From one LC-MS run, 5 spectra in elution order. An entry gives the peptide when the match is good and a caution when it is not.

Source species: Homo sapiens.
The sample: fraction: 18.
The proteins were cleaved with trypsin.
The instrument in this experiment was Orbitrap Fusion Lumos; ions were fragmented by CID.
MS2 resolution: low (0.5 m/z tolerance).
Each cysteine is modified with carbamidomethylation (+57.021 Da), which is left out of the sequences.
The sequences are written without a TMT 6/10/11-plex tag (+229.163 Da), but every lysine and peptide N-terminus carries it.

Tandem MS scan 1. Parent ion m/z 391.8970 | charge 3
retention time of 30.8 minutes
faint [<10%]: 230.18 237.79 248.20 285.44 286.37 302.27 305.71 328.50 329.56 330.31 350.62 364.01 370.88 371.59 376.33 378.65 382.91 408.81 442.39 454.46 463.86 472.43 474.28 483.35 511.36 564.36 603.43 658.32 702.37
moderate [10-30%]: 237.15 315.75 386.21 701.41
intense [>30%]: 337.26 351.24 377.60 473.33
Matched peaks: no ion series assigned
Possible sequences: no peptide assigned

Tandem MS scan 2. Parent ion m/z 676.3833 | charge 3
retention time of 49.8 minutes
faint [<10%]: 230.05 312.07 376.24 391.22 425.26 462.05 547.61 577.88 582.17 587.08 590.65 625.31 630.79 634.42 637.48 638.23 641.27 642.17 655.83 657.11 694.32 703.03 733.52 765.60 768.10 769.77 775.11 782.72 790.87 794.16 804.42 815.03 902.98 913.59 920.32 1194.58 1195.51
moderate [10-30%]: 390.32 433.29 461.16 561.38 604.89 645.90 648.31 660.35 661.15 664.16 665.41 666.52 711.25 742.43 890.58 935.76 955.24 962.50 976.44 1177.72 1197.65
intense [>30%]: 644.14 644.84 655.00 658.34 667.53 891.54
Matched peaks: no ion series assigned
Possible sequences: unassigned

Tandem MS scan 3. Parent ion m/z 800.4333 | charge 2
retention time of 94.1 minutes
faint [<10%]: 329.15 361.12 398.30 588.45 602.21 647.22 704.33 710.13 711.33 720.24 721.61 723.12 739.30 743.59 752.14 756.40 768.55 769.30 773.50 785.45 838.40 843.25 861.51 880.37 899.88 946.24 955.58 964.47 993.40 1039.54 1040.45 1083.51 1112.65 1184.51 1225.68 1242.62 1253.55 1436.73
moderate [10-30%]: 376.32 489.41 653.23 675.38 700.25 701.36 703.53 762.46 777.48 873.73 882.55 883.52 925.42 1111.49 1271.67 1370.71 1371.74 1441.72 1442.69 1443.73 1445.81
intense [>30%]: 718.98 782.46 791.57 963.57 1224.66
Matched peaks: no ion series assigned
Possible sequences: not identified

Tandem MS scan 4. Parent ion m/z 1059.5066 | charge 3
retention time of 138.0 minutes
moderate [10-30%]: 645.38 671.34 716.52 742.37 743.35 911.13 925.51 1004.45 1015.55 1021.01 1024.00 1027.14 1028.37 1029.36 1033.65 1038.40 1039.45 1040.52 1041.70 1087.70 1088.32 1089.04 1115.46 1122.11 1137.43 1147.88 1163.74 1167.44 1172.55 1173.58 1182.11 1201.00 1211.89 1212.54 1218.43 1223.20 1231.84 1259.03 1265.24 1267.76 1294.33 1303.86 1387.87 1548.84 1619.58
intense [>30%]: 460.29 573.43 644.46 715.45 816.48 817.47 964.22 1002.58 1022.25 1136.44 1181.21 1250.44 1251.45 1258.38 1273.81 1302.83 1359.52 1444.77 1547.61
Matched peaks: no ion series assigned
Possible sequences: unassigned

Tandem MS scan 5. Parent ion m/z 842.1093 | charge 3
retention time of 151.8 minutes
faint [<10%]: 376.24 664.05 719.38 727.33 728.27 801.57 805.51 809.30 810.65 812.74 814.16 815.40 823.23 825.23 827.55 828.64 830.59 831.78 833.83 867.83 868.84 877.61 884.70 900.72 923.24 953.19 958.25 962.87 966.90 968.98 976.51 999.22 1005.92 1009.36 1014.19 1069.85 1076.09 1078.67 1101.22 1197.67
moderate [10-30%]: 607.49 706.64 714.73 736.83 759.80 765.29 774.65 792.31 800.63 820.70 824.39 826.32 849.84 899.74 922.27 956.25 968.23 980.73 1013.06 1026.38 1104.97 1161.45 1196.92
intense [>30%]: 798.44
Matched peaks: no ion series assigned
Possible sequences: none found